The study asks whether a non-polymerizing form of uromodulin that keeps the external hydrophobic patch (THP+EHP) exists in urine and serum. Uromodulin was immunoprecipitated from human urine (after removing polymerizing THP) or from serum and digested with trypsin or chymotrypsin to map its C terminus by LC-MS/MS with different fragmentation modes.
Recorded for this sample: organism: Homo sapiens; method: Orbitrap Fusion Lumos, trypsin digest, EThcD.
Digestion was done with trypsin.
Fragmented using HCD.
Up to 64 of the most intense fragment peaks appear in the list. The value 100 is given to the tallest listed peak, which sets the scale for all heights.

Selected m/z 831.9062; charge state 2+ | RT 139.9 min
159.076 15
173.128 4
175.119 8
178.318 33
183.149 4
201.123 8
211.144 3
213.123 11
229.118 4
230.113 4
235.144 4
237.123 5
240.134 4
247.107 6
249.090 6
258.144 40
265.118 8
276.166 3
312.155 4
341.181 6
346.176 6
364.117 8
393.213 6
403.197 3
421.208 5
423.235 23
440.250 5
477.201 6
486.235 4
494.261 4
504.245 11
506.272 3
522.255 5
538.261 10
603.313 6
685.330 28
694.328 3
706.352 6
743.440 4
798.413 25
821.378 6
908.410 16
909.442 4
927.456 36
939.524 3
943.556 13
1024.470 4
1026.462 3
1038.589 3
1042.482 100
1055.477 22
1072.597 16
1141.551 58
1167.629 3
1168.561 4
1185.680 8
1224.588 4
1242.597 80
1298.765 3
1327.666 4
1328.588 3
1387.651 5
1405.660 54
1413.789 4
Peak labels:
175.119 → y1
276.166 → y2
423.235 → y3
538.261 → y4
685.330 → y5
798.413 → y6
927.456 → y7
1042.482 → y8
1141.551 → y9
1242.597 → y10
1405.660 → y11
159.076 → b2
258.144 → b3
421.208 → b4
522.255 → b5
1387.651 → b12
909.442 → y7-18
1024.470 → y8-18
1224.588 → y10-18
694.328 → y11-18(2+)
240.134 → b3-18
403.197 → b4-18
504.245 → b5-18
603.313 → b6-18
393.213 → a4
494.261 → a5
173.128 → internal TV-28
201.123 → internal TV
237.123 → internal YT-28
247.107 → internal YT-18
265.118 → internal YT
Shortlist:
#1 TGVYTVDEIFDFTR, 0.99
Modified residues: none
Formula: C76H111N17O25
Calculated mass: 1661.7937 Da
Error: +2.5 ppm
Explained intensity: 72%
Bonds covered: 12 of 13
Measured neutral mass: 1661.798 Da